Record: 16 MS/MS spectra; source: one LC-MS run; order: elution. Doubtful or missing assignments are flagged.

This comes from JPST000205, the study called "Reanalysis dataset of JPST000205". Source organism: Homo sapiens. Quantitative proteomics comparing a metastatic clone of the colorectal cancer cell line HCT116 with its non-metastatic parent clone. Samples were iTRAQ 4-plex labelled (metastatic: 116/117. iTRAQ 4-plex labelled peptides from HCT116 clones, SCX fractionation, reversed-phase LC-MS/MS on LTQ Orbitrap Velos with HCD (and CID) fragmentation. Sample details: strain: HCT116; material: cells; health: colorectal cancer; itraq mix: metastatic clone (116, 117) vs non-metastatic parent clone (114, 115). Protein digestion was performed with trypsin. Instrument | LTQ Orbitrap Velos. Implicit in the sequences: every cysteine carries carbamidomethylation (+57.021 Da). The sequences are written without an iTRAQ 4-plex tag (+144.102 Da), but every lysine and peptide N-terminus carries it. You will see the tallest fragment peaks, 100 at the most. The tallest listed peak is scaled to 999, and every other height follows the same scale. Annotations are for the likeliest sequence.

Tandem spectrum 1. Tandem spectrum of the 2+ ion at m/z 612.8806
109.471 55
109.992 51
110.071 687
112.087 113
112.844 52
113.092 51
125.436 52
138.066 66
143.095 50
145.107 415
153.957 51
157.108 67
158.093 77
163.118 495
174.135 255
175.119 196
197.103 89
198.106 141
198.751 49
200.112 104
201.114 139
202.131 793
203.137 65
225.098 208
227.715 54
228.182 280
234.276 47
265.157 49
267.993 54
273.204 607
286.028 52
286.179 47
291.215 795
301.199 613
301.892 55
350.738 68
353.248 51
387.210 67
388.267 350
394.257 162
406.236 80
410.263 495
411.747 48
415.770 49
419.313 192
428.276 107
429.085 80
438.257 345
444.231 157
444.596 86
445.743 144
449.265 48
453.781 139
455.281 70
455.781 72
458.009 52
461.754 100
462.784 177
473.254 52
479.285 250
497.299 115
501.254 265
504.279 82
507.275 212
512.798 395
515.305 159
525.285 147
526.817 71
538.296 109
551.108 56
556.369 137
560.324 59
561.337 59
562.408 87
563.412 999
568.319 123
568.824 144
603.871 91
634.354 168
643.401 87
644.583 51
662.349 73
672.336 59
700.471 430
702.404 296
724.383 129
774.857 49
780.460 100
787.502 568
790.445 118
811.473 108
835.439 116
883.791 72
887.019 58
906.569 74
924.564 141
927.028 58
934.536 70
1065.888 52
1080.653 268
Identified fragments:
y1+ +K	291.215
y2+ +K	563.412
y3+ +H	700.471
y4+ +S	787.502
y4++	394.257
y5+ +H	924.564
y5++	462.784
b1+ +G	202.131
b2+ +V	301.199
b3+ +H	438.257
b4+ +S	525.285
b5+ +H	662.349
y5-H2O++	453.781
b4-H2O+	507.275
a1+	174.135
a2+	273.204
a3+	410.263
a4+	497.299
a5+	634.354
prec-H2O++	603.871
int(HS-CO)	197.103
int(HS)	225.098
H immonium	110.071
whole tag	145.107
b1+ iso1	203.137
Best hit: GVHSHKK (high, 99%)

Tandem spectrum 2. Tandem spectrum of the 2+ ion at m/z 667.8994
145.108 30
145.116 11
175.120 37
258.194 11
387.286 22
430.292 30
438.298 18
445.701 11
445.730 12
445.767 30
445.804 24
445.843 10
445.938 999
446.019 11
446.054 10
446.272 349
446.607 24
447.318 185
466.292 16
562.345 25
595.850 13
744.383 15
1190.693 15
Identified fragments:
y2+ +RK	447.318
b1+ +I	258.194
b3+ +ST	446.272
y2-NH3+	430.292
whole tag	145.108
Best hit: ISTEEAIRK (medium, 75%) / IVREMDKR (very low, 10%) / something unlisted (very low, 15%)

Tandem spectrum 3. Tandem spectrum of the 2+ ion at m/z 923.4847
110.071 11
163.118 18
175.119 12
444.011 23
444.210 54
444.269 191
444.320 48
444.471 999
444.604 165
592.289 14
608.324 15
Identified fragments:
y1+ +R	175.119
b2+ +WL	444.269
Best hit: WLEASEEERQVGLR (low, 60%) / something unlisted (low, 40%)

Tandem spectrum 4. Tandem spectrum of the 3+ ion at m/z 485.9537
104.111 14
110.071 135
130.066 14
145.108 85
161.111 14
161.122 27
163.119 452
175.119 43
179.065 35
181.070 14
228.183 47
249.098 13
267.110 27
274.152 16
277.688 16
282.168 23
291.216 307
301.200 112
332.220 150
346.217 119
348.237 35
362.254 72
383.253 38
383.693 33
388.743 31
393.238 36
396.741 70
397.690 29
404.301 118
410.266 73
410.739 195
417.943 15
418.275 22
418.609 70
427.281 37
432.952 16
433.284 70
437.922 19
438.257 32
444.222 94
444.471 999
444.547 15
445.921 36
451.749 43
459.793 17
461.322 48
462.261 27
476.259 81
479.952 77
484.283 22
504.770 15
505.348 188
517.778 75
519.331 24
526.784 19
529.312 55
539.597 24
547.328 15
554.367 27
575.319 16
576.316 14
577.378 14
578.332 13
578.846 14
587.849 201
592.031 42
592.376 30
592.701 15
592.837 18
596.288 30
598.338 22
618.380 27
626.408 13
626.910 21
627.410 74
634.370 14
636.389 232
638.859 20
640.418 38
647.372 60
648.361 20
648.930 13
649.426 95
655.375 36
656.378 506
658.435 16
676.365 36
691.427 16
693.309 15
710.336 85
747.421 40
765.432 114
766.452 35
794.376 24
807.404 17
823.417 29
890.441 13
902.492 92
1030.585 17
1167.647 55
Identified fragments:
y1+ +K	291.216
y2+ +L	404.301
y3+ +T	505.348
y4+ +M	636.389
y5+ +E	765.432
y6+ +H	902.492
y6++	451.749
y7++ +K	587.849
b1+ +H	282.168
b2+ +K	554.367
b2++	277.688
b3+ +H	691.427
b3++	346.217
b4++ +E	410.739
b5++ +M	476.259
b6++ +T	526.784
y4-H2O+	618.380
y5-H2O+	747.421
y7-H2O++	578.846
b6-H2O++	517.778
prec-H2O+++	479.952
H immonium	110.071
whole tag	145.108
Best hit: HKHEMTLK (high, 99%)

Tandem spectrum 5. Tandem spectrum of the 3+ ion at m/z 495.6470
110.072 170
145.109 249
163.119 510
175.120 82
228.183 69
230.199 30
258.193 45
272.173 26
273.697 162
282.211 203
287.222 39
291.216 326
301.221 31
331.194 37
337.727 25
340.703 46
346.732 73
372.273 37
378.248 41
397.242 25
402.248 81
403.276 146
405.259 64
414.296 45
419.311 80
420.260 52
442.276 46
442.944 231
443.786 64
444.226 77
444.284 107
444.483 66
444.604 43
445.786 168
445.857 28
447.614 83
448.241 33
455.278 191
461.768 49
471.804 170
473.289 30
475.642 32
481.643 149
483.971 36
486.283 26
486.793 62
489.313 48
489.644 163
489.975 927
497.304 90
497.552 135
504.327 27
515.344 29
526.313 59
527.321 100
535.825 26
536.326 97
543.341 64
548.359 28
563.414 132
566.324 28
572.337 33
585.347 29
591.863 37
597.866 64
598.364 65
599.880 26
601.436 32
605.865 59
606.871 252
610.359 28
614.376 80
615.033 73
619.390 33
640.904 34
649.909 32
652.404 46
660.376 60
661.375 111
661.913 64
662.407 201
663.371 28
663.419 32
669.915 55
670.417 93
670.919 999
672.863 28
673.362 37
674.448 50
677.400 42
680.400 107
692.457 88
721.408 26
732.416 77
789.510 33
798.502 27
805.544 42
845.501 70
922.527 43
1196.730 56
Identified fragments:
y1+ +K	291.216
y2+ +K	563.414
y2++	282.211
y3+ +E	692.457
y3++	346.732
y4+ +L	805.544
y4++	403.276
y5++ +H	471.804
y6++ +E	536.326
y7++ +R	614.376
b1+ +I	258.193
b2+ +R	414.296
b3+ +E	543.341
b3++	272.173
b4+ +H	680.400
b4++	340.703
b5++ +L	397.242
b6+ +E	922.527
b6++	461.768
b7++ +K	597.866
y2-NH3++	273.697
y3-H2O+	674.448
y3-H2O++	337.727
y6-H2O++	527.321
y7-NH3++	605.865
b3-NH3+	526.313
b4-NH3+	663.371
a1+	230.199
a3+	515.344
a4+	652.404
prec-H2O+++	489.644
prec-NH3+++	489.975
int(EK)	402.248
H immonium	110.072
whole tag	145.109
b7++ iso1	598.364
Best hit: IREHLEKK (high, 99%)

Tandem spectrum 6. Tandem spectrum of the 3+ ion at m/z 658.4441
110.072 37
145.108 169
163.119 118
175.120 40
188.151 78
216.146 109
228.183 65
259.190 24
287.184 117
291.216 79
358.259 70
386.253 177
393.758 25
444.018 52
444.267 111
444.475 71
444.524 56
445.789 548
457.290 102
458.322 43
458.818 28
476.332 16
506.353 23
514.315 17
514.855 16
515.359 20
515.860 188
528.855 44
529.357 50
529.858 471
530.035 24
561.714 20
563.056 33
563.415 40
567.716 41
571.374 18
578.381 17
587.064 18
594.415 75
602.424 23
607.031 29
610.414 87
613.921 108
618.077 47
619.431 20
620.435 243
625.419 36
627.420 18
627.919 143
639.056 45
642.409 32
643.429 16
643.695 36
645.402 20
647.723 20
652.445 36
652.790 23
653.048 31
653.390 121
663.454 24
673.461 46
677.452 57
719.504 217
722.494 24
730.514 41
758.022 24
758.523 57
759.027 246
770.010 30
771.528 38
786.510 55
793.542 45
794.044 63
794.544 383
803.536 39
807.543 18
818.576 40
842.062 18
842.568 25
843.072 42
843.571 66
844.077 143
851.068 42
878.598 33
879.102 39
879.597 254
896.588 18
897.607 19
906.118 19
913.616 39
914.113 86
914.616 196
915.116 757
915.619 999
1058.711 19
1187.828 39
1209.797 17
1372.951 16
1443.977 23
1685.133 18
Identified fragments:
y1+ +K	291.216
y2+ +K	563.415
y3+ +G	620.435
y4+ +V	719.504
y5+ +V	818.576
y6+ +P	915.619
y7+ +K	1187.828
y7++	594.415
y8++ +K	730.514
y9++ +G	759.027
y10++ +A	794.544
y10+++	530.035
y11++ +V	844.077
y11+++	563.056
y12++ +A	879.597
b1+ +A	216.146
b2+ +A	287.184
b3+ +V	386.253
b4+ +A	457.290
b5+ +G	514.315
b6+ +K	786.510
b6++	393.758
b7+ +K	1058.711
b7++	529.858
b8++ +P	578.381
b9++ +V	627.919
b10++ +V	677.452
b12++ +GK	842.062
y3-H2O+	602.424
a1+	188.151
a2+	259.190
a3+	358.259
a6+	758.523
prec-H2O+++	652.445
int(PVVGK)	625.419
int(AGKK)	673.461
whole tag	145.108
prec-H2O+++ iso1	652.790
b12++ iso1	842.568
b12++ iso2	843.072
b12++ iso3	843.571
Best hit: AAVAGKKPVVGKK (high, 99%)

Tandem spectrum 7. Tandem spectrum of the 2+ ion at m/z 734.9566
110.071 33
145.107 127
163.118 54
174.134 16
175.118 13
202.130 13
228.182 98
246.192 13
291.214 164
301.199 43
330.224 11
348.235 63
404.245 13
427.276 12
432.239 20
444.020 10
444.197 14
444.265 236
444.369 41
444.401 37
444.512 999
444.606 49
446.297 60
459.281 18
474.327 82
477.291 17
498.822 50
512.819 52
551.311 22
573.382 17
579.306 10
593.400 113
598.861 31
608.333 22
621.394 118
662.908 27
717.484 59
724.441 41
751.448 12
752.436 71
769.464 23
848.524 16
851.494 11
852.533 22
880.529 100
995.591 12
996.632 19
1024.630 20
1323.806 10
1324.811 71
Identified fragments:
y1+ +K	291.214
y2+ +G	348.235
y4+ +KP	717.484
y5+ +M	848.524
y6+ +F	995.591
b1+ +G	202.130
b2+ +K	474.327
b3+ +F	621.394
b4+ +M	752.436
b5+ +K	1024.630
b5++	512.819
y2-H2O+	330.224
y3-H2O+	427.276
a1+	174.134
a3+	593.400
a4+	724.441
a5+	996.632
int(KFM)	551.311
whole tag	145.107
Best hit: GKFMKPGK (fairly high, 90%)

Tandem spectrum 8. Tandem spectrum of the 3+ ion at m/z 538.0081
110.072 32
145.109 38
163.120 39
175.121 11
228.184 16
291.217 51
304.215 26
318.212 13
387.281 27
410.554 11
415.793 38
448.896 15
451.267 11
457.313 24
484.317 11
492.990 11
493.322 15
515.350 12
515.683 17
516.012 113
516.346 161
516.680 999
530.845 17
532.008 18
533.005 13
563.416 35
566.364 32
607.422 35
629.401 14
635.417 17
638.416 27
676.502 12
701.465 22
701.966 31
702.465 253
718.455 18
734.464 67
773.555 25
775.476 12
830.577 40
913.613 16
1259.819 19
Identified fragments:
y1+ +K	291.217
y2+ +K	563.416
y3+ +L	676.502
y4+ +P	773.555
y4++	387.281
y5+ +G	830.577
y5++	415.793
b3+ +KAF	635.417
b3++	318.212
y6-CH4SO+	913.613
b4-CH4SO+	718.455
b5-CH4SO+	775.476
a3+	607.422
prec-CH4SO+++	516.680
prec-H2O+++	532.008
whole tag	145.109
Best hit: KAFM[Oxidation]GPLKK (fairly high, 90%)

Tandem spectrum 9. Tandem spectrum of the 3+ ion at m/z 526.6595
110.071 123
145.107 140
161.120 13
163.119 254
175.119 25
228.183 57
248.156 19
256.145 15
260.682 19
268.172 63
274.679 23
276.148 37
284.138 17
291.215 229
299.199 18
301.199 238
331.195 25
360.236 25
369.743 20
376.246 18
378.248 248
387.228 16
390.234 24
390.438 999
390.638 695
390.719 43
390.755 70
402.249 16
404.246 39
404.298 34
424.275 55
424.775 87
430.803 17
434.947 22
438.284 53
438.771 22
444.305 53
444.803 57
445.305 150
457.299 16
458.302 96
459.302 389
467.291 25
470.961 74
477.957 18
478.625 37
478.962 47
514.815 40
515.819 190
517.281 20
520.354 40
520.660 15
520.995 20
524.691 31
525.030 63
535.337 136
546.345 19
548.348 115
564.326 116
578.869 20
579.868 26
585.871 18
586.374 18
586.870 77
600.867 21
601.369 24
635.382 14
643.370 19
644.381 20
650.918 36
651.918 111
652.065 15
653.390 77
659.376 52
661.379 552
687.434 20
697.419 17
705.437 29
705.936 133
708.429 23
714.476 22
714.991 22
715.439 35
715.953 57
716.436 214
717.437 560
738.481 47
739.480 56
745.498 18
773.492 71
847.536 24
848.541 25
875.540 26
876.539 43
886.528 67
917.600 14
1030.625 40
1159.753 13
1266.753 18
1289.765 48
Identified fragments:
y1+ +K	291.215
y2+ +S	378.248
y3+ +W	564.326
y4+ +P	661.379
y4++	331.195
y5++ +K	467.291
y6+ +P	1030.625
y6++	515.819
y7++ +K	651.918
y7+++	434.947
b1+ +M	276.148
b2+ +K	548.348
b2++	274.679
b4+ +PK	917.600
b4++	459.302
b6++ +PW	600.867
b7++ +S	644.381
y2-H2O+	360.236
y4-H2O+	643.370
b7-H2O++	635.382
a1+	248.156
a2+	520.354
prec-H2O+++	520.660
int(PKPW)	653.390
whole tag	145.107
prec-H2O+++ iso1	520.995
b6++ iso1	601.369
Best hit: MKPKPWSK (high, 99%)

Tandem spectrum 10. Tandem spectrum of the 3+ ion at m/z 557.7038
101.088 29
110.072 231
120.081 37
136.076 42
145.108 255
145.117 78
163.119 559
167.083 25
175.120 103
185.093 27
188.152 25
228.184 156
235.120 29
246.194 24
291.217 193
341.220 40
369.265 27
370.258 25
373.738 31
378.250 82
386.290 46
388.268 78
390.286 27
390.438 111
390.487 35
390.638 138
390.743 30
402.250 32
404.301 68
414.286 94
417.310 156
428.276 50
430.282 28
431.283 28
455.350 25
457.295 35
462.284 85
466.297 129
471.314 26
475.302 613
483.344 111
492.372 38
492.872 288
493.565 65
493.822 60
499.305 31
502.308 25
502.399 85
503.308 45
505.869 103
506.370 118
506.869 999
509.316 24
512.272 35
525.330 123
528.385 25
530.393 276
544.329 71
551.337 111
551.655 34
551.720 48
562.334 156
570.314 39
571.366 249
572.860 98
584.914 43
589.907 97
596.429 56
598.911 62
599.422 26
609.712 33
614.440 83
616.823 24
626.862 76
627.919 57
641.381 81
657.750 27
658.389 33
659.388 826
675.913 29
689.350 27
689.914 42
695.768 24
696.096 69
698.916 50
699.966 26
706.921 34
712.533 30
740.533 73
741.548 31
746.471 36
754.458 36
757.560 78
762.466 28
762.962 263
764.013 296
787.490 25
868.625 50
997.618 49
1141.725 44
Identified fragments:
y1+ +K	291.217
y2+ +S	378.250
y3+ +P	475.302
y4+ +S	562.334
y5+ +P	659.388
y6++ +K	466.297
y8+ +PL	1141.725
y8++	571.366
b1+ +K	417.310
b2+ +I	530.393
b4+ +PL	740.533
b5++ +K	506.869
b7++ +PS	598.911
y3-H2O+	457.295
y4-H2O+	544.329
y5-H2O+	641.381
b7-H2O++	589.907
a2+	502.399
a4+	712.533
int(PS-H2O)	167.083
int(PS)	185.093
int(KP)	370.258
int(LK)	386.290
int(PLK)	483.344
int(IPLK)	596.429
whole tag	145.108
b7++ iso1	599.422
b4+ iso1	741.548
Best hit: KIPLKPSPSK (high, 99%)

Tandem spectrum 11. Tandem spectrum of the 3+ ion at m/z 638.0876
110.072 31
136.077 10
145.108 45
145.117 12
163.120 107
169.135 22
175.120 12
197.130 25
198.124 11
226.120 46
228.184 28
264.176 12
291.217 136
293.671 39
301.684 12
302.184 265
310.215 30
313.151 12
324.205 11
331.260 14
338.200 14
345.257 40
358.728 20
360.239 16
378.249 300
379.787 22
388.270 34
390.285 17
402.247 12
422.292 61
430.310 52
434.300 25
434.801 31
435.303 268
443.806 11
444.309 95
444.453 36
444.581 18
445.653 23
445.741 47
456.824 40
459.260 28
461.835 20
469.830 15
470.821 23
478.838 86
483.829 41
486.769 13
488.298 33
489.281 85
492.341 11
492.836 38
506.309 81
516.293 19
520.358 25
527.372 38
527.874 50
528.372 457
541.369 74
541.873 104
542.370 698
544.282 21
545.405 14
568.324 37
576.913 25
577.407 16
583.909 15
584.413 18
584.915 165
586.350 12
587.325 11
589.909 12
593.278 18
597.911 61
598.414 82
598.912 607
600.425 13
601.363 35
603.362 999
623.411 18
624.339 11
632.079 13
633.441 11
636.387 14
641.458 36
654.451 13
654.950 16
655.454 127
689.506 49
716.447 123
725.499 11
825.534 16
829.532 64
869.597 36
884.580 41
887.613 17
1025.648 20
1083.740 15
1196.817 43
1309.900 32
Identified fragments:
y1+ +K	291.217
y2+ +S	378.249
y3+ +Q	506.309
y4+ +P	603.362
y4++	302.184
y5+ +L	716.447
y5++	358.728
y6+ +L	829.532
y8+ +PV	1025.648
b2+ +KK	689.506
b2++	345.257
b4+ +PT	887.613
b4++	444.309
b5++ +P	492.836
b6+ +V	1083.740
b6++	542.370
b7+ +L	1196.817
b7++	598.912
b8+ +L	1309.900
b8++	655.454
y2-H2O+	360.239
y3-H2O+	488.298
y3-NH3+	489.281
y4-NH3++	293.671
b4-H2O+	869.597
b4-H2O++	435.303
b5-H2O++	483.829
b7-H2O++	589.909
int(PV-CO)	169.135
int(PV)	197.130
int(PQ-CO)	198.124
int(PQ)	226.120
int(PVL)	310.215
int(PQS)	313.151
int(PVLLP)	520.358
whole tag	145.108
Best hit: KKPTPVLLPQSK (high, 99%)

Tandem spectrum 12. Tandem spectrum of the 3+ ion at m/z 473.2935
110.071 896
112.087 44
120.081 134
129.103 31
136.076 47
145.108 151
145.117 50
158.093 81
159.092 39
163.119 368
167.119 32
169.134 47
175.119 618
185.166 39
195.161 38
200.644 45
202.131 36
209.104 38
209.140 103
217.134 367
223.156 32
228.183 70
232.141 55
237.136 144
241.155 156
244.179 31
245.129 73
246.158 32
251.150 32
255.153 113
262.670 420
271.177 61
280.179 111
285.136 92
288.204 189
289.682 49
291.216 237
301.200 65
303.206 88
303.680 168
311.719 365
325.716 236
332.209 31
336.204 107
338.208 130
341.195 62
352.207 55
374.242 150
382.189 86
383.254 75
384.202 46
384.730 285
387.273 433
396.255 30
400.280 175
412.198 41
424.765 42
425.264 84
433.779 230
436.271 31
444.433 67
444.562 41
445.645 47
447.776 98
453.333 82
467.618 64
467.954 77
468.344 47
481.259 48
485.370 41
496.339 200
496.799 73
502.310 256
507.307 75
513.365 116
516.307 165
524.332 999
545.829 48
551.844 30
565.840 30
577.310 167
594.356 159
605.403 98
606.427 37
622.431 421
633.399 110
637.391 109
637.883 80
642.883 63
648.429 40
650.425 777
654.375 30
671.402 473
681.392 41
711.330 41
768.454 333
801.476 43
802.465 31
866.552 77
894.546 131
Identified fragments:
y1+ +R	175.119
y2+ +I	288.204
y3+ +V	387.273
y4+ +H	524.332
y4++	262.670
y5+ +F	671.402
y5++	336.204
y6+ +P	768.454
y6++	384.730
b1+ +V	244.179
b2+ +R	400.280
b2++	200.644
b3+ +L	513.365
b4+ +H	650.425
b4++	325.716
b5++ +P	374.242
b6+ +F	894.546
b6++	447.776
b7++ +H	516.307
b8++ +V	565.840
y1-NH3+	158.093
y2-NH3+	271.177
y4-NH3+	507.307
y5-NH3+	654.375
b2-NH3+	383.254
b3-NH3+	496.339
b4-NH3+	633.399
a3+	485.370
a4+	622.431
a6+	866.552
prec-NH3+++	467.618
int(HV-CO)	209.140
int(PF-CO)	217.134
int(LH-CO)	223.156
int(HV)	237.136
int(PF)	245.129
int(LH)	251.150
int(FH)	285.136
int(HPF)	382.189
int(FHV)	384.202
int(PFHV)	481.259
H immonium	110.071
R-NH3 immonium	112.087
F immonium	120.081
whole tag	145.108
prec-NH3+++ iso1	467.954
Best hit: VRLHPFHVIR (high, 99%)

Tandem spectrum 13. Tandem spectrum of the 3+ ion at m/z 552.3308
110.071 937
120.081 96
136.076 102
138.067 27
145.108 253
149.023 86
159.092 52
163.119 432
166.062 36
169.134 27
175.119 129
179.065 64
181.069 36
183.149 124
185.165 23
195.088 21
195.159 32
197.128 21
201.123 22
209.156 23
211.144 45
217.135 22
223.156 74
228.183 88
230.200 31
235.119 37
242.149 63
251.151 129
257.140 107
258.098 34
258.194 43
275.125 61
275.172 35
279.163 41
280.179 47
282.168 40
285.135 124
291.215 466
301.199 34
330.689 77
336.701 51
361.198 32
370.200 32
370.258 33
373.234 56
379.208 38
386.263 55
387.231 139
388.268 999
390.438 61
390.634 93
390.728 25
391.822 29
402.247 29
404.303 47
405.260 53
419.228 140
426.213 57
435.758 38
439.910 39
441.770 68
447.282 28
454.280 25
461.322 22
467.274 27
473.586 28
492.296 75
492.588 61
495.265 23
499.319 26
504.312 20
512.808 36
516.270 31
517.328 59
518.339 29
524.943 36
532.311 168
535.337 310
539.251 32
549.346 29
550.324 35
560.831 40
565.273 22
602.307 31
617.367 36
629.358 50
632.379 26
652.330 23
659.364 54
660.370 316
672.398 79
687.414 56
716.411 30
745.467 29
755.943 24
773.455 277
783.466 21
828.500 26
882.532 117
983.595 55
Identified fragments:
y1+ +K	291.215
y2+ +P	388.268
y3+ +F	535.337
y4+ +H	672.398
y4++	336.701
y6+ +PI	882.532
y6++	441.770
y10++	687.414
b1+ +H	282.168
b2+ +H	419.228
b3+ +L	532.311
b4+ +Q	660.370
b4++	330.689
b5+ +I	773.455
b5++	387.231
b6++ +P	435.758
b7+ +I	983.595
b7++	492.296
b8++ +H	560.831
y2-H2O+	370.258
y3-H2O+	517.328
a3+	504.312
a4+	632.379
a5+	745.467
int(IP-CO)	183.149
int(IP)	211.144
int(HL-CO)	223.156
int(LQ)	242.149
int(HL)	251.151
int(HF-CO)	257.140
int(HF)	285.135
int(HLQ)	379.208
int(PIHF)	495.265
H immonium	110.071
F immonium	120.081
whole tag	145.108
y3-H2O+ iso1	518.339
Best hit: HHLQIPIHFPK (high, 99%)

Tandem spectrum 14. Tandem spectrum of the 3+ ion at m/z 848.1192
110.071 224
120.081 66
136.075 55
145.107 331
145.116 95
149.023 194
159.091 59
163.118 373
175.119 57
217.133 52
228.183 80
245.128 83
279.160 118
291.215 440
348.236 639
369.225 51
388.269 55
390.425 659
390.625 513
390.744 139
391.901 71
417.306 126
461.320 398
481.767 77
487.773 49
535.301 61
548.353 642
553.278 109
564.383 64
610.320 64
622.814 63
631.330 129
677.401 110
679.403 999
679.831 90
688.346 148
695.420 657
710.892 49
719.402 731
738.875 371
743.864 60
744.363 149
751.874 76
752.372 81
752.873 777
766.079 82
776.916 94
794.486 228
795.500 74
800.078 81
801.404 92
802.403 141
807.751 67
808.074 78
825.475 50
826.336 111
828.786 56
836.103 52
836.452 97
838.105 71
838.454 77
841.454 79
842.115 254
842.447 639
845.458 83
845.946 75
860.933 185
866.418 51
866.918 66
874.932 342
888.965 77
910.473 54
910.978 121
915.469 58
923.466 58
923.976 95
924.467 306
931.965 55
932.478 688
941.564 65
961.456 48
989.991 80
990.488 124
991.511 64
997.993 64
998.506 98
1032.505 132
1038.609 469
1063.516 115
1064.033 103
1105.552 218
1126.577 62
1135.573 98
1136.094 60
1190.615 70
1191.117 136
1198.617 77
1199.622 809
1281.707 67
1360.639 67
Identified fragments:
y1+ +K	291.215
y2+ +G	348.236
y3+ +L	461.320
y4+ +S	548.353
y5+ +F	695.420
y6+ +V	794.486
y7+ +F	941.564
y8+ +P	1038.609
y10+ +NE	1281.707
y11++ +R	719.402
y12++ +D	776.916
y14++ +SH	888.965
y15++ +S	932.478
y16++ +D	989.991
y17++ +F	1063.516
b1+ +K	417.306
b3+ +FD	679.403
b7+	1105.552
b7++	553.278
b8++ +R	631.330
b9++ +N	688.346
b10++ +E	752.873
b11++ +P	801.404
b12++ +F	874.932
b13++ +V	924.467
b14++ +F	997.993
b17++ +SLG	1126.577
y11-NH3++	710.892
y15-H2O++	923.466
b8-NH3++	622.814
b9-NH3++	679.831
b10-H2O++	743.864
b10-NH3++	744.363
b12-NH3++	866.418
b13-H2O++	915.469
b15-H2O++	1032.505
prec-H2O+++	842.115
prec-NH3+++	842.447
int(PF-CO)	217.133
int(PF)	245.128
H immonium	110.071
F immonium	120.081
whole tag	145.107
y6+ iso1	795.500
b12-NH3++ iso1	866.918
y15-H2O++ iso1	923.976
y16++ iso1	990.488
b14++ iso1	998.506
y17++ iso1	1064.033
Best hit: KFDSSHDRNEPFVFSLGK (high, 99%)

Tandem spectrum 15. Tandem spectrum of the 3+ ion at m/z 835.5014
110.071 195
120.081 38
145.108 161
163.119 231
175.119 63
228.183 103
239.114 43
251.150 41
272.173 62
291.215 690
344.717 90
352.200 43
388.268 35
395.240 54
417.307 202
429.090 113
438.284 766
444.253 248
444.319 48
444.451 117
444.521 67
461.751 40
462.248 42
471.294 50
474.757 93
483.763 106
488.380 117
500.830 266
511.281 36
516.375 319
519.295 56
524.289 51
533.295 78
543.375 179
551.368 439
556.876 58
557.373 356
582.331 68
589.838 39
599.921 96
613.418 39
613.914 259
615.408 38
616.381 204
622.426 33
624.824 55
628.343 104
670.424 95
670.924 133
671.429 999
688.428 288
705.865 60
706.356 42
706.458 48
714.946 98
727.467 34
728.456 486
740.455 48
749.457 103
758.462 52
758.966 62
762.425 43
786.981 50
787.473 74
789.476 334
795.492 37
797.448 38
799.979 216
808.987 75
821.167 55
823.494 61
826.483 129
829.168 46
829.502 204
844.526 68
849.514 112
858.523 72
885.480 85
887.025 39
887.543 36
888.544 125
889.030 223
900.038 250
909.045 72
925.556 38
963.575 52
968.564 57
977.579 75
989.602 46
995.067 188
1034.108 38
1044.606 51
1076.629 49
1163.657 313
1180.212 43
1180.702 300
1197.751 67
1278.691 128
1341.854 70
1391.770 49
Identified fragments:
y1+ +K	291.215
y2+ +F	438.284
y3+ +L	551.368
y4+ +H	688.428
y4++	344.717
y5+ +T	789.476
y5++	395.240
y6+ +V	888.544
y8+ +ST	1076.629
y9+ +S	1163.657
y9++	582.331
y10+ +D	1278.691
y11+ +L	1391.770
y13++ +KL	889.030
y15++ +PD	995.067
y16++ +V	1044.606
b1+ +K	417.307
b2+ +V	516.375
b4+ +PD	728.456
b5++ +K	500.830
b6++ +L	557.373
b7++ +L	613.914
b8+ +D	1341.854
b8++	671.429
b9++ +S	714.946
b10++ +S	758.462
b11++ +T	808.987
b12++ +V	858.523
b13++ +T	909.045
b14++ +H	977.579
b15++ +L	1034.108
y4-H2O+	670.424
b10-H2O++	749.457
b11-H2O++	799.979
b12-H2O++	849.514
b13-H2O++	900.038
b14-H2O++	968.564
a2+	488.380
prec-H2O+++	829.502
int(TH)	239.114
int(HL)	251.150
int(THL)	352.200
int(PDKLLD)	826.483
H immonium	110.071
F immonium	120.081
whole tag	145.108
b10++ iso1	758.966
Best hit: KVPDKLLDSSTVTHLFK (high, 99%)

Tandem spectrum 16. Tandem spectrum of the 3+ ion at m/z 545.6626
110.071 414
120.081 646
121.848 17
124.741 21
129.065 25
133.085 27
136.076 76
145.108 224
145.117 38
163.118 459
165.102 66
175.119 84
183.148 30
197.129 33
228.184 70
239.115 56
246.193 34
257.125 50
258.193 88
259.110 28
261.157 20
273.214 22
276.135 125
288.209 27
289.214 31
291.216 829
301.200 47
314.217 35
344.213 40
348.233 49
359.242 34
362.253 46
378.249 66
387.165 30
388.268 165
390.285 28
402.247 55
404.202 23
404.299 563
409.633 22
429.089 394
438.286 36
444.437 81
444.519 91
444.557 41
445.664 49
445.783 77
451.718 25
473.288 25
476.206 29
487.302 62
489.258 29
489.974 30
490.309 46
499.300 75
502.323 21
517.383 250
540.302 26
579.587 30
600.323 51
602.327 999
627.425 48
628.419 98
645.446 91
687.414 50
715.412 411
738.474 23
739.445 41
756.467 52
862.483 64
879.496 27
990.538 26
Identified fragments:
y1+ +K	291.216
y2+ +L	404.299
y3+ +L	517.383
y4+ +Q	645.446
b1+ +I	258.193
b2+ +T	359.242
b3+ +Q	487.302
b4+ +D	602.327
b5+ +I	715.412
b6+ +F	862.483
b7+ +Q	990.538
y4-H2O+	627.425
y4-NH3+	628.419
y5-NH3+	756.467
a5+	687.414
int(QQ)	257.125
int(IF)	261.157
int(FQ)	276.135
F immonium	120.081
whole tag	145.108
Best hit: ITQDIFQQLLK (high, 99%)